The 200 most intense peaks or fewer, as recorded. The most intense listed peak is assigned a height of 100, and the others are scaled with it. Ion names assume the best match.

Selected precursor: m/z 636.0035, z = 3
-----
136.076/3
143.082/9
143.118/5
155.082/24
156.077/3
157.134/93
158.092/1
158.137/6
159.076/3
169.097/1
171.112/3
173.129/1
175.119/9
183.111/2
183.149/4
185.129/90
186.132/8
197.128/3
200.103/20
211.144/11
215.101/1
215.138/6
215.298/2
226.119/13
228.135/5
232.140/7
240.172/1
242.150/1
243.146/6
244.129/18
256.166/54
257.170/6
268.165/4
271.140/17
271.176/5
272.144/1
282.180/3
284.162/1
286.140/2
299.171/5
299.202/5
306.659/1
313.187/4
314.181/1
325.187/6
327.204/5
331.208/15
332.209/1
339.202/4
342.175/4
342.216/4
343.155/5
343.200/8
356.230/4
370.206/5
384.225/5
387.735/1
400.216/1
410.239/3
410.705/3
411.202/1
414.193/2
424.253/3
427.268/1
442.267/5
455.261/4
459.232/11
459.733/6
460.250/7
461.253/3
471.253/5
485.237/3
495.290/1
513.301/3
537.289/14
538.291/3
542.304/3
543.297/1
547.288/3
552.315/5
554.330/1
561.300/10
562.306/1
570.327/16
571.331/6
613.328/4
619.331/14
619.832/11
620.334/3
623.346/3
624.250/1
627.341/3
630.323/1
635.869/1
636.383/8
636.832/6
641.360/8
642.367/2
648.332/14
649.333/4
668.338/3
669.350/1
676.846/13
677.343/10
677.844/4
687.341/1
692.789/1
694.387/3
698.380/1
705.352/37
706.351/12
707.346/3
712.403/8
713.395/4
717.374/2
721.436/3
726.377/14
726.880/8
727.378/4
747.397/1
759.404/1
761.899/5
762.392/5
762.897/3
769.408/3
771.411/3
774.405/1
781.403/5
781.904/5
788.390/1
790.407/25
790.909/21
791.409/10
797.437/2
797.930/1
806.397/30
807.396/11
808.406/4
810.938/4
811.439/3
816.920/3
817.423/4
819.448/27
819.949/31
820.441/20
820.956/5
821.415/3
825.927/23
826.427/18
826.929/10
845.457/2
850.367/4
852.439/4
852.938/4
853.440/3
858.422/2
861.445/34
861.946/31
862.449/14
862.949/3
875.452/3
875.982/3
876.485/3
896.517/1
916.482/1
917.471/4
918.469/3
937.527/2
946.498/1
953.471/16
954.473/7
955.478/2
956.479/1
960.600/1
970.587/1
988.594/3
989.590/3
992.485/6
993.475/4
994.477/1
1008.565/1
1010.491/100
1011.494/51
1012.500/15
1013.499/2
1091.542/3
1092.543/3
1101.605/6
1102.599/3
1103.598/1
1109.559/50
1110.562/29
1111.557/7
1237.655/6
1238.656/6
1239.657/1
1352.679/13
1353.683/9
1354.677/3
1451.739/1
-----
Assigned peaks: 175.12 = y1 +R, 232.14 = y2 +G, 331.21 = y3 +V, 460.25 = y4 +E, 561.30 = y5 +T, 648.33 = y6 +S, 705.35 = y7 +G, 806.40 = y8 +T, 953.47 = y9 +F, 1010.49 = y10 +G, 1109.56 = y11 +V, 1237.66 = y12 +K, 619.33 = y12²⁺, 1352.68 = y13 +D, 676.85 = y13²⁺, 1451.74 = y14 +V, 726.38 = y14²⁺, 761.90 = y15²⁺ +A, 790.41 = y16²⁺ +G, 825.93 = y17²⁺ +A, 861.45 = y18²⁺ +A, 185.13 = b2 +AL, 256.17 = b3 +A, 327.20 = b4 +A, 384.23 = b5 +G, 455.26 = b6 +A, 554.33 = b7 +V, 896.52 = b10 +DKV, 158.09 = y1-NH3, 314.18 = y3-NH3, 687.34 = y7-H2O, 992.49 = y10-H2O, 1091.54 = y11-H2O, 668.34 = y13-NH3²⁺, 717.37 = y14-H2O²⁺, 781.40 = y16-H2O²⁺, 816.92 = y17-H2O²⁺, 852.44 = y18-H2O²⁺, 157.13 = a2, 356.23 = a5, 427.27 = a6, 143.08 = int. AA, 143.12 = int. AV-CO, 159.08 = int. TG, 171.11 = int. AV, 200.10 = int. AAG, 215.10 = int. VD, 228.14 = int. GAV, 244.13 = int. DK, 271.14 = int. AAGA, 286.14 = int. AVD, 299.17 = int. AGAV, 313.19 = int. LAAG, 343.20 = int. VDK, 400.22 = int. DKVG, 442.27 = int. VDKV, 158.14 = a2 isotope, 186.13 = b2 isotope, 257.17 = b3 isotope, 272.14 = int. AAGA isotope, 332.21 = y3 isotope, 461.25 = y4 isotope, 562.31 = y5 isotope, 619.83 = y12²⁺ isotope, 620.33 = y12²⁺ 2nd isotope, 649.33 = y6 isotope, 677.34 = y13²⁺ isotope, 677.84 = y13²⁺ 2nd isotope, 706.35 = y7 isotope, 726.88 = y14²⁺ isotope, 727.38 = y14²⁺ 2nd isotope, 781.90 = y16-H2O²⁺ isotope, 790.91 = y16²⁺ isotope, 791.41 = y16²⁺ 2nd isotope, 807.40 = y8 isotope, 808.41 = y8 2nd isotope, 817.42 = y17-H2O²⁺ isotope, 826.43 = y17²⁺ isotope, 826.93 = y17²⁺ 2nd isotope, 852.94 = y18-H2O²⁺ isotope, 853.44 = y18-H2O²⁺ 2nd isotope, 861.95 = y18²⁺ isotope, 862.45 = y18²⁺ 2nd isotope, 862.95 = y18²⁺ 3rd isotope, 954.47 = y9 isotope, 955.48 = y9 2nd isotope, 956.48 = y9 3rd isotope, 1011.49 = y10 isotope, 1012.50 = y10 2nd isotope, 1013.50 = y10 3rd isotope, 1092.54 = y11-H2O isotope, 1110.56 = y11 isotope, 1111.56 = y11 2nd isotope, 1238.66 = y12 isotope, 1239.66 = y12 2nd isotope, 1353.68 = y13 isotope, 1354.68 = y13 2nd isotope
Suggested sequence: ALAAGAVDKVGFTGSTEVGR (prob. 0.99)
Molecular formula: C82H136N24O28
Calculated mass: 1904.9956 Da
Precursor error: -3.6 ppm
Share of listed intensity explained: 72%
Bonds covered: 18 of 19
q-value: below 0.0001
Protein: aldehyde dehydrogenase (NAD(+)) (aldH, Q0RHH2)
Residues: 237-256
Observed mass: 1904.989 Da
Order not fixed by the main ion series: A1-L2

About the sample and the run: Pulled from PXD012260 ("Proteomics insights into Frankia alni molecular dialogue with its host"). Taxonomy: Frankia alni ACN14a. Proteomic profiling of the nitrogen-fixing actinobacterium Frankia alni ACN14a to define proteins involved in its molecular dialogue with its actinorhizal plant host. The sample: strain: ACN14a. The digesting enzyme was trypsin. Spectra from Q Exactive.